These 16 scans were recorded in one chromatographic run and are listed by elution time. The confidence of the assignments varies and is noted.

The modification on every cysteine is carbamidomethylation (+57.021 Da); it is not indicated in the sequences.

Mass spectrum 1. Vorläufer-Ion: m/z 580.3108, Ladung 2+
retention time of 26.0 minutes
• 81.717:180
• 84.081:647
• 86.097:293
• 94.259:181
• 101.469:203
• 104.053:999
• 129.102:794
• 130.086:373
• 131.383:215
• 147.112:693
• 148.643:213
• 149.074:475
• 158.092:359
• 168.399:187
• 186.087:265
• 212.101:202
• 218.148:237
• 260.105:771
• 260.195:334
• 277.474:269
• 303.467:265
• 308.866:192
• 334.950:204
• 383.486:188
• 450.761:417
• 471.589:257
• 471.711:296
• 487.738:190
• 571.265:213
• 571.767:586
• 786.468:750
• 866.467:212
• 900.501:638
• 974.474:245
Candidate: MQNPTKAEIK
Certainty: 90%
Next best: nothing close
Peak labels: 84.081 is imm K-NH3, 86.097 is imm L/I, 104.053 is imm M, 129.102 is y1-H2O, 130.086 is y1-NH3, 147.112 is y1, 212.101 is int NP, 260.105 is b2, 260.195 is y2, 450.761 is y8²⁺, 786.468 is y7

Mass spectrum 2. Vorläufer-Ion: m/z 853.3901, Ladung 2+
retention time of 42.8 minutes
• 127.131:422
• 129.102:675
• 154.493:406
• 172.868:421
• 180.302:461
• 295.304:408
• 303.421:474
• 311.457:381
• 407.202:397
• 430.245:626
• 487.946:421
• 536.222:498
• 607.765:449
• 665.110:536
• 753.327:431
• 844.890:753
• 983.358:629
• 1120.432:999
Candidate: LTGWKHDDNMTMEK
Certainty: 60%
Next best: nothing close
Peak labels: 129.102 is y1-H2O, 407.202 is y3, 753.327 is y6, 844.890 is p-NH3²⁺, 1120.432 is y9

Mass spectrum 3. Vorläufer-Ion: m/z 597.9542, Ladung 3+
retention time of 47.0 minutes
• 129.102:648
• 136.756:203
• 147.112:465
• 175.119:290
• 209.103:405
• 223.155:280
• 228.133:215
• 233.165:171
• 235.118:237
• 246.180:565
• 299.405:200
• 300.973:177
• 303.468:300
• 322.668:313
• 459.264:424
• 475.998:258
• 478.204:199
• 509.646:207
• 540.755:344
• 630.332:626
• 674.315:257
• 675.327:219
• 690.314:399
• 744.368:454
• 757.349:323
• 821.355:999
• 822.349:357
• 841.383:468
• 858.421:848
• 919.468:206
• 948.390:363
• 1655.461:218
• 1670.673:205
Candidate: KGEM(ox)IDMINNGNGQVR
Certainty: 80%
Next best: KGEMIDM(ox)INNGNGQVR (10%)
The peaks do not settle the modification site.
Peak labels for the leading candidate: 175.119 is y1, 459.264 is y4, 630.332 is y6, 690.314 is b6, 744.368 is y7, 821.355 is b7, 841.383 is y8-NH3, 858.421 is y8

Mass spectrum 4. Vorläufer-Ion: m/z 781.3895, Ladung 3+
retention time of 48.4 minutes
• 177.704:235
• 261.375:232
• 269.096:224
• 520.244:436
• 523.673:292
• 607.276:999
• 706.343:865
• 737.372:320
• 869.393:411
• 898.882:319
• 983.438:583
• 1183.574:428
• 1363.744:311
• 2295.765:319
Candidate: KDNKVTEGSTVSINYVSGSSNR
Certainty: 90%
Next best: nothing close
Peak labels: 520.244 is y5, 607.276 is y6, 706.343 is y7, 737.372 is b14²⁺, 869.393 is y8, 983.438 is y9, 1183.574 is y11

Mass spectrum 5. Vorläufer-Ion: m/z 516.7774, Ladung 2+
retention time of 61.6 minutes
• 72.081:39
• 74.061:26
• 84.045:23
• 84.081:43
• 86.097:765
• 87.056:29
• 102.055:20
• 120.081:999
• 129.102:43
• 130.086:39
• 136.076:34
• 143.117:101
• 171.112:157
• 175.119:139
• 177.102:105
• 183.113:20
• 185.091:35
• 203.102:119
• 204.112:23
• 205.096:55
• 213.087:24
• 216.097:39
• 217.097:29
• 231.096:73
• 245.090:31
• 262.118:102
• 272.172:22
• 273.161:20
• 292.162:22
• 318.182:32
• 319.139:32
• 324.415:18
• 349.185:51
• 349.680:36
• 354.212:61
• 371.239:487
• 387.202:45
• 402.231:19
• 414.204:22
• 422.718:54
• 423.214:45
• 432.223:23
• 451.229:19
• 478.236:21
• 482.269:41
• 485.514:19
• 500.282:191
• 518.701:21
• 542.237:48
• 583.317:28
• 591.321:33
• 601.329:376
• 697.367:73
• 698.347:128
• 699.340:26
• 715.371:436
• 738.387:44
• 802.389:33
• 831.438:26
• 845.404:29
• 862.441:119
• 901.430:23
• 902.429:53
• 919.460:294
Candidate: LGFNTEPVR
Certainty: 99%
Next best: nothing close
Peak labels: 72.081 is imm V, 74.061 is imm T, 84.045 is imm E-H2O, 86.097 is imm L/I, 87.056 is imm N, 102.055 is imm E, 120.081 is imm F, 143.117 is a2, 171.112 is b2, 175.119 is y1, 177.102 is int GF-CO, 203.102 is int TE-CO, 205.096 is int GF, 213.087 is int TE-H2O, 216.097 is int NT, 231.096 is int TE, 262.118 is int FN, 292.162 is y5-H2O²⁺, 318.182 is b3, 319.139 is int GFN, 349.185 is y6-H2O²⁺, 349.680 is y6-NH3²⁺, 354.212 is y3-NH3, 371.239 is y3, 422.718 is y7-H2O²⁺, 423.214 is y7-NH3²⁺, 432.223 is b4, 451.229 is y8-H2O²⁺, 482.269 is y4-H2O, 500.282 is y4, 583.317 is y5-H2O, 601.329 is y5, 697.367 is y6-H2O, 698.347 is y6-NH3, 715.371 is y6, 862.441 is y7, 902.429 is y8-NH3, 919.460 is y8

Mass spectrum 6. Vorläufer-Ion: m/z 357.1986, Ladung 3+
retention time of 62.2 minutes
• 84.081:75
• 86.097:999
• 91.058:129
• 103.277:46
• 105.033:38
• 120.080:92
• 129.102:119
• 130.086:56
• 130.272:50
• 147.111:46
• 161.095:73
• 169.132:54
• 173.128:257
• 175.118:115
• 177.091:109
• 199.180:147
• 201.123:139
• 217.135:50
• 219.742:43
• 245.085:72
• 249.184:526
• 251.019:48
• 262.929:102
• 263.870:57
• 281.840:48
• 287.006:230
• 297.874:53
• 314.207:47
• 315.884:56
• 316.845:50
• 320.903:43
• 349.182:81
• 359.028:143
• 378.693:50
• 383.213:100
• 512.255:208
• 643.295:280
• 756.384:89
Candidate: LSLLMEAHR
Certainty: 99%
Next best: nothing close
Peak labels: 86.097 is imm L/I, 173.128 is a2, 175.118 is y1, 201.123 is b2, 314.207 is b3, 378.693 is y6²⁺, 383.213 is y3, 512.255 is y4, 643.295 is y5, 756.384 is y6

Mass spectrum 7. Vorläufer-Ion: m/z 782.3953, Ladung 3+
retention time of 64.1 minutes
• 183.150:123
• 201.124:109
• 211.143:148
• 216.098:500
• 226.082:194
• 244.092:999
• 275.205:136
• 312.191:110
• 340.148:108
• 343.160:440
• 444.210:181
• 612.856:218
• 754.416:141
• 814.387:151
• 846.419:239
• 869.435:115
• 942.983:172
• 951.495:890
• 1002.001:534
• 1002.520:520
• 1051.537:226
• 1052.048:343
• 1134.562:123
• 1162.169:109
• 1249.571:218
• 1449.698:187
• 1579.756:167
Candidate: NEVTPLIESIDQHDHENVKK
Certainty: 99%
Next best: nothing close
Peak labels: 183.150 is int PL-CO, 201.124 is int VT, 211.143 is int PL, 216.098 is a2, 226.082 is b2-H2O, 244.092 is b2, 275.205 is y2, 312.191 is int TPL, 343.160 is b3, 444.210 is b4, 754.416 is y6, 846.419 is y14²⁺, 869.435 is y7, 942.983 is y16-NH3²⁺, 951.495 is y16²⁺, 1002.001 is y17²⁺, 1051.537 is y18²⁺, 1134.562 is y9, 1249.571 is y10, 1449.698 is y12

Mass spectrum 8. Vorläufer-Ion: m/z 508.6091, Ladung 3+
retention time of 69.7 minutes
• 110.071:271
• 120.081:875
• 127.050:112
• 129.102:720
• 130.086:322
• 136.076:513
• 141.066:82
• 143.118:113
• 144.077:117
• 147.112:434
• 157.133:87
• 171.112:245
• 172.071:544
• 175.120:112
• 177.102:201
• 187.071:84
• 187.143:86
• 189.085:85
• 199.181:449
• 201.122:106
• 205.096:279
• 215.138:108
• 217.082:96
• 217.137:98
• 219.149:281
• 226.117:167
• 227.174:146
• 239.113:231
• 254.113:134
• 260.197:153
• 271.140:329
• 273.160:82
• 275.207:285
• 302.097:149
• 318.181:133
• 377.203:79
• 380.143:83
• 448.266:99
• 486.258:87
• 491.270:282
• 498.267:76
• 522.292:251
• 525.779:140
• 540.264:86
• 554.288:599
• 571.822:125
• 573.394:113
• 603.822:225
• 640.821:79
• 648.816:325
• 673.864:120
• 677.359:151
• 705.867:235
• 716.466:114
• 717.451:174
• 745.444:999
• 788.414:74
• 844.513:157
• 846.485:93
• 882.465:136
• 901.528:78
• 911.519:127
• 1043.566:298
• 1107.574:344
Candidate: IGFVGGM(ox)ESELIKK
Certainty: 99%
Next best: nothing close
Peak labels: 120.081 is imm F, 129.102 is y1-H2O, 130.086 is y1-NH3, 143.118 is a2, 147.112 is y1, 171.112 is b2, 275.207 is y2, 318.181 is b3, 522.292 is y10-CH4SO²⁺, 525.779 is y9²⁺, 554.288 is y10²⁺, 571.822 is y11-CH4SO²⁺, 603.822 is y11²⁺, 673.864 is y13-CH4SO²⁺, 677.359 is y12²⁺, 705.867 is y13²⁺, 717.451 is y6, 846.485 is y7, 1043.566 is y10-CH4SO, 1107.574 is y10

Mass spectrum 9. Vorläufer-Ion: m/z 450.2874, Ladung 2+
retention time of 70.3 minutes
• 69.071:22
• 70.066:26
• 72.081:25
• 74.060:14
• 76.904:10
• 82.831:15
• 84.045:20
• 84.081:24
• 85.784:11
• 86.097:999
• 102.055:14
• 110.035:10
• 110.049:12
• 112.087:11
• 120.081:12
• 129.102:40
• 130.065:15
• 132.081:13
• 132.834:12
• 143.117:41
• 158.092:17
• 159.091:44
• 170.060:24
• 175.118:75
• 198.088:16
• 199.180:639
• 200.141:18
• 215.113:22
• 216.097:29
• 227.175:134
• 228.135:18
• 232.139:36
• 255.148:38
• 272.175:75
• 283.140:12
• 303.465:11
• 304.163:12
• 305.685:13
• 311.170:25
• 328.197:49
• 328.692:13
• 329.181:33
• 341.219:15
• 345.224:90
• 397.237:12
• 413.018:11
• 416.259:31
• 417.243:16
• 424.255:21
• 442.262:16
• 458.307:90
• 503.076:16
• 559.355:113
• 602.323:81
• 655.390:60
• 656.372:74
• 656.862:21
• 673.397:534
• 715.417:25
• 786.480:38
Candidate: IINTILGR
Certainty: 99%
Next best: nothing close
Peak labels: 74.060 is imm T, 86.097 is imm L/I, 112.087 is imm R-NH3, 158.092 is y1-NH3, 175.118 is y1, 198.088 is int NT-H2O, 199.180 is a2, 215.113 is y2-NH3, 216.097 is int NT, 227.175 is b2, 228.135 is int IN, 232.139 is y2, 311.170 is int INT-H2O, 328.197 is y3-NH3, 328.692 is y6-NH3²⁺, 329.181 is int INT, 341.219 is b3, 345.224 is y3, 424.255 is b4-H2O, 442.262 is b4, 458.307 is y4, 559.355 is y5, 655.390 is y6-H2O, 656.372 is y6-NH3, 673.397 is y6, 786.480 is y7

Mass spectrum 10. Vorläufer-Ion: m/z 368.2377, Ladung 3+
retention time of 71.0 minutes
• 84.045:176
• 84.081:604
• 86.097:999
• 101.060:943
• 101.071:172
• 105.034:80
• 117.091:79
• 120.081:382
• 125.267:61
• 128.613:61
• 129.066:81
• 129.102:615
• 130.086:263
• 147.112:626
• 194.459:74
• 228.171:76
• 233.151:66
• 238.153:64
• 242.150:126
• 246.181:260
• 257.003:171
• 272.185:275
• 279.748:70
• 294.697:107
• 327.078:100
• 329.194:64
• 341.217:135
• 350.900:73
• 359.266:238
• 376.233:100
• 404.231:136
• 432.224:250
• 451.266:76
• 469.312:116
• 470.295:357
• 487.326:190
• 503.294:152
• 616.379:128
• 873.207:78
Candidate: VKAGFLQLVK
Certainty: 99%
Next best: nothing close
Peak labels: 84.045 is imm Q-NH3, 84.081 is imm K-NH3, 86.097 is imm L/I, 101.071 is imm Q, 120.081 is imm F, 129.066 is int AG, 129.102 is y1-H2O, 130.086 is y1-NH3, 147.112 is y1, 228.171 is b2, 242.150 is int LQ, 246.181 is y2, 341.217 is int QLV, 359.266 is y3, 404.231 is int KAGF, 469.312 is y4-H2O, 470.295 is y4-NH3, 487.326 is y4, 503.294 is b5, 616.379 is b6

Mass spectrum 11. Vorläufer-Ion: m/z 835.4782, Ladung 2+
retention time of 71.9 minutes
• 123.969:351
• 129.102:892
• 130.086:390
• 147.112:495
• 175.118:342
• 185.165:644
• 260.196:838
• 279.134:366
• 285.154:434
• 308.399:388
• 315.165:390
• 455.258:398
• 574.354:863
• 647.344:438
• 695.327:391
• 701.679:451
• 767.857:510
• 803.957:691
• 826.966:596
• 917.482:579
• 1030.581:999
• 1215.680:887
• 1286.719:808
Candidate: VGVQAGKIEVDGASVIK
Certainty: 90%
Next best: nothing close
Peak labels: 129.102 is a2, 130.086 is y1-NH3, 147.112 is y1, 260.196 is y2, 285.154 is int GVQ, 315.165 is int GASV, 455.258 is b5, 574.354 is y6, 647.344 is b14-H2O²⁺, 826.966 is p-NH3²⁺, 917.482 is y9, 1030.581 is y10, 1215.680 is y12, 1286.719 is y13

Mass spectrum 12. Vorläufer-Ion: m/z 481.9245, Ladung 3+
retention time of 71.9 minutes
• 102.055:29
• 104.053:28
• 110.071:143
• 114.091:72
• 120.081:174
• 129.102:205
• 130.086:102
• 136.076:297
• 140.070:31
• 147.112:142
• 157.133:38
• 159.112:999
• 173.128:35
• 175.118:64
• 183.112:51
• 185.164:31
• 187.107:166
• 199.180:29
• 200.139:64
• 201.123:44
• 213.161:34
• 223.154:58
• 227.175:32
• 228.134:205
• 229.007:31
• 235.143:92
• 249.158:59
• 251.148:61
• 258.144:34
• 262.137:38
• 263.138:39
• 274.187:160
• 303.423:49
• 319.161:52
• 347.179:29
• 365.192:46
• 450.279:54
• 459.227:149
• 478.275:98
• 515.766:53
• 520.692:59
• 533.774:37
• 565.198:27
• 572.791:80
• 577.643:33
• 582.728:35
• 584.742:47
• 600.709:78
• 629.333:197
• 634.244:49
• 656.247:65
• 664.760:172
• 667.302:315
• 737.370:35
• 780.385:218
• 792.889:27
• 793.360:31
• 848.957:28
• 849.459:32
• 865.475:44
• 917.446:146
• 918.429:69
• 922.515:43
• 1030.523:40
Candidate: SVINIHIGGAYGDK
Certainty: 99%
Next best: nothing close
Peak labels: 110.071 is imm H, 129.102 is y1-H2O, 130.086 is y1-NH3, 136.076 is imm Y, 147.112 is y1, 159.112 is a2, 185.164 is int VI-CO, 187.107 is b2, 200.139 is int IN-CO, 213.161 is int VI, 223.154 is int IH-CO, 228.134 is int IN, 251.148 is int IH, 262.137 is y2, 319.161 is y3, 365.192 is int NIH, 459.227 is y9²⁺, 478.275 is int INIH, 515.766 is y10²⁺, 572.791 is y11²⁺, 629.333 is y12²⁺, 667.302 is y7, 780.385 is y8, 917.446 is y9, 1030.523 is y10

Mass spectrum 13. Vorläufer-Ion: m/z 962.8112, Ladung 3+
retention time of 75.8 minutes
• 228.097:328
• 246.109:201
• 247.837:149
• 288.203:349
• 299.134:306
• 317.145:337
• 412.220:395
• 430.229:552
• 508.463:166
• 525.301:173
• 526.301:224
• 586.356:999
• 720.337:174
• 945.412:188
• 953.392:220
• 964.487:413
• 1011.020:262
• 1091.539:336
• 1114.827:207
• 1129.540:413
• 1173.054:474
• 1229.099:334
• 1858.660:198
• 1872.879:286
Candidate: SGTALIYCPHTTAGITINENADPDVKK
Certainty: 60%
Next best: nothing close
Peak labels: 228.097 is b3-H2O, 246.109 is b3, 299.134 is b4-H2O, 317.145 is b4, 412.220 is b5-H2O, 430.229 is b5, 525.301 is b6-H2O, 586.356 is y5, 1011.020 is y19²⁺, 1129.540 is y10, 1229.099 is y22²⁺

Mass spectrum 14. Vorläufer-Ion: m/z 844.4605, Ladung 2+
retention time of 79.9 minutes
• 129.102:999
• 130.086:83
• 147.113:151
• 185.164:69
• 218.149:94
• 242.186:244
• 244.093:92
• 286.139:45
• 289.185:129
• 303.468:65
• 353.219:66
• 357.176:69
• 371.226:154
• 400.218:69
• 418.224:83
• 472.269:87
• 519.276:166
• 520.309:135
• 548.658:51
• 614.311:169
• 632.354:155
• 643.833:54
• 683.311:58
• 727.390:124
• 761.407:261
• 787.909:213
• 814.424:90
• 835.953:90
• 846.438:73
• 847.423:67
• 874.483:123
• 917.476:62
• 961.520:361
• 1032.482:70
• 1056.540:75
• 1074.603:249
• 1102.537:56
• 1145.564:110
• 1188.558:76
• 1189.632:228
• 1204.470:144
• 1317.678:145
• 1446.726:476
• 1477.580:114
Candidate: LKEQDLSIELTEAAK
Certainty: 99%
Next best: nothing close
Peak labels: 129.102 is y1-H2O, 130.086 is y1-NH3, 147.113 is y1, 218.149 is y2, 242.186 is b2, 244.093 is int QD, 289.185 is y3, 353.219 is b3-H2O, 357.176 is int QDL, 371.226 is b3, 400.218 is y4-H2O, 418.224 is y4, 519.276 is y5, 614.311 is b5, 632.354 is y6, 727.390 is b6, 761.407 is y7, 787.909 is y14²⁺, 814.424 is b7, 835.953 is p-NH3²⁺, 874.483 is y8, 961.520 is y9, 1056.540 is b9, 1074.603 is y10, 1189.632 is y11, 1317.678 is y12, 1446.726 is y13

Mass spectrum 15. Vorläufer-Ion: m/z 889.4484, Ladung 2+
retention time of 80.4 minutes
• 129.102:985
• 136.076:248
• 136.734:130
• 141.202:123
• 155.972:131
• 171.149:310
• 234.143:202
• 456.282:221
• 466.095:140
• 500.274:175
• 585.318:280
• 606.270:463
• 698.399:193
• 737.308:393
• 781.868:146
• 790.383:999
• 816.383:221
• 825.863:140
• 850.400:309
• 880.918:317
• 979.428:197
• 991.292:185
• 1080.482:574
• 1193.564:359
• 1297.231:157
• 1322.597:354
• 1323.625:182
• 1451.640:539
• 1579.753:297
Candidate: VVKEELTELMGGEESK
Certainty: 99%
Next best: nothing close
Peak labels: 129.102 is y1-H2O, 171.149 is a2, 234.143 is y2, 456.282 is b4, 585.318 is b5, 606.270 is y6, 698.399 is b6, 737.308 is y7, 781.868 is y14-NH3²⁺, 790.383 is y14²⁺, 816.383 is b15²⁺, 850.400 is y8, 880.918 is p-NH3²⁺, 979.428 is y9, 1080.482 is y10, 1193.564 is y11, 1322.597 is y12, 1451.640 is y13, 1579.753 is y14

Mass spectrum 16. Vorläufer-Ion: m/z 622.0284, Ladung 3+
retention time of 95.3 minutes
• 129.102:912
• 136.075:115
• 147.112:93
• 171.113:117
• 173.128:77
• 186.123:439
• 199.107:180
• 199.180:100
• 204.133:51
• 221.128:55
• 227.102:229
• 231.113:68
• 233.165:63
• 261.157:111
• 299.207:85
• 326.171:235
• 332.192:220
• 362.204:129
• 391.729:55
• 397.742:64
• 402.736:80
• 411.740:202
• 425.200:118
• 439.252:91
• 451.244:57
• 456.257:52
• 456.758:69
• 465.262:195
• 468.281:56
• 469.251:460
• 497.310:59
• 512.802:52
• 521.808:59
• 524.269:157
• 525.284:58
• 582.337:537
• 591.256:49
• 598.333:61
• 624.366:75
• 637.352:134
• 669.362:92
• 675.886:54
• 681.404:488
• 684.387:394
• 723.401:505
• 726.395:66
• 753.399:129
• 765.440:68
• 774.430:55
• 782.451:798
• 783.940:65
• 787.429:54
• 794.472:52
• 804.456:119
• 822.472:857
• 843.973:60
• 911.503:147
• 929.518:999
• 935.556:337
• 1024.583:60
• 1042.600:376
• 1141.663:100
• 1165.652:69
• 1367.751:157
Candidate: LGKPTPEVIFTVLHAGGK
Certainty: 99%
Next best: nothing close
Peak labels: 129.102 is y1-H2O, 147.112 is y1, 171.113 is b2, 186.123 is y2-H2O, 199.107 is int PT, 204.133 is y2, 227.102 is int PE, 261.157 is y3, 299.207 is b3, 326.171 is int PEV, 332.192 is y4, 362.204 is b7²⁺, 391.729 is y8²⁺, 402.736 is b8-H2O²⁺, 411.740 is b8²⁺, 425.200 is int PTPE, 439.252 is int PEVI, 456.257 is y9-H2O²⁺, 465.262 is y9²⁺, 468.281 is b9²⁺, 469.251 is y5, 497.310 is b5, 512.802 is y10-H2O²⁺, 521.808 is y10²⁺, 524.269 is int PTPEV, 582.337 is y6, 637.352 is int PTPEVI, 681.404 is y7, 684.387 is y13²⁺, 723.401 is b7, 726.395 is y14-NH3²⁺, 774.430 is y15-H2O²⁺, 782.451 is y8, 794.472 is a8, 804.456 is b8-H2O, 822.472 is b8, 911.503 is y9-H2O, 929.518 is y9, 935.556 is b9, 1024.583 is y10-H2O, 1042.600 is y10, 1141.663 is y11, 1165.652 is b11-H2O, 1367.751 is y13

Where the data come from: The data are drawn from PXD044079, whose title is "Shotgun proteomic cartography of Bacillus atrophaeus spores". The sample was prepared from Bacillus atrophaeus ATCC 9372. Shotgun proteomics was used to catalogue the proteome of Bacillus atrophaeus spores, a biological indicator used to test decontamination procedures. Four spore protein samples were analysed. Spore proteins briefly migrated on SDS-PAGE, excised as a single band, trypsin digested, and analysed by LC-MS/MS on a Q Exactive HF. Recorded for this sample: strain: ATCC 9372; material: spores; extract: SDS-PAGE single band, trypsin digest. Protease: trypsin. Spectra from Q Exactive HF.